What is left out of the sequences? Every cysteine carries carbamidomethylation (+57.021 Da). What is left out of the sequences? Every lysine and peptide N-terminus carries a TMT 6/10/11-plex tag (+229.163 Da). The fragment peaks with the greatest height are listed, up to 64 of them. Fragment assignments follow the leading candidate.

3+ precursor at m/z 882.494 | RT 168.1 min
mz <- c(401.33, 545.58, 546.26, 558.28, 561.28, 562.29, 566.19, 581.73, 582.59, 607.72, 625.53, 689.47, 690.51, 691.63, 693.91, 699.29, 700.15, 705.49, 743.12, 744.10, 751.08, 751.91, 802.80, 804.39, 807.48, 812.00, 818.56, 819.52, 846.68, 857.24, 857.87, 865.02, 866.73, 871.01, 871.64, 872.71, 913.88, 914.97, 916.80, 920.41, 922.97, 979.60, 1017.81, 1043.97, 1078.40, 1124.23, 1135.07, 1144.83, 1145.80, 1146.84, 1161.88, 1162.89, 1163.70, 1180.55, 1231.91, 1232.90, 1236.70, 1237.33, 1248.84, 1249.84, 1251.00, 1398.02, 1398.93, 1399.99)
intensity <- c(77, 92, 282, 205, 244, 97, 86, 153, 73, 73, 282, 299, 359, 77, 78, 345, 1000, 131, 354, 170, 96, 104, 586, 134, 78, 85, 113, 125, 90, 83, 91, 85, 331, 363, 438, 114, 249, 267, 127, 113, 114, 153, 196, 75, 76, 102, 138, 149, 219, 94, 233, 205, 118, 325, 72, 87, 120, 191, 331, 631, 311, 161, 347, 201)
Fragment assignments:
401.33: y3 +LIR
561.28: y4 +C
689.47: y5 +Q
802.80: y6 +L
1144.83: y9 +QTI
1398.02: y12 +PGV
699.29: y12^2
743.12: y13^2 +S
914.97: y17^2
558.28: b3 +NTI
705.49: b4 +F
818.56: b5 +L
1161.88: b9
1248.84: b10 +S
751.91: b13^2 +PGV
922.97: b16^2 +QTI
1231.91: b10-NH3
857.24: b15-H2O^2
562.29: y4 M+1
1162.89: b9 M+1
ID: NTIFLTNGASPGVQTILQCLIR
Assignment confidence: 90%
Molecular formula: C114[13C]4H198N31[15N]O34S
Calculated mass: 2644.4573 Da
Matched intensity: 33%
Backbone bonds with an ion: 10 of 21
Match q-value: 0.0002
Taxon: Paratrimastix pyriformis
Order not shown by the fragments: N1-I3, T6-A9, P11-V13, Q14-I16, L20-R22

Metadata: The sample originates from Paratrimastix pyriformis. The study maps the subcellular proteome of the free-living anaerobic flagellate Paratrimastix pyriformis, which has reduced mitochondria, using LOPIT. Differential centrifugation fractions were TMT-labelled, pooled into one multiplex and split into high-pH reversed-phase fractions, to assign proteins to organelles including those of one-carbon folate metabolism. Digestion: trypsin. The instrument was Orbitrap Fusion, and the fragmentation method was CID. Fragment masses are of low resolution, good to about 0.5 m/z.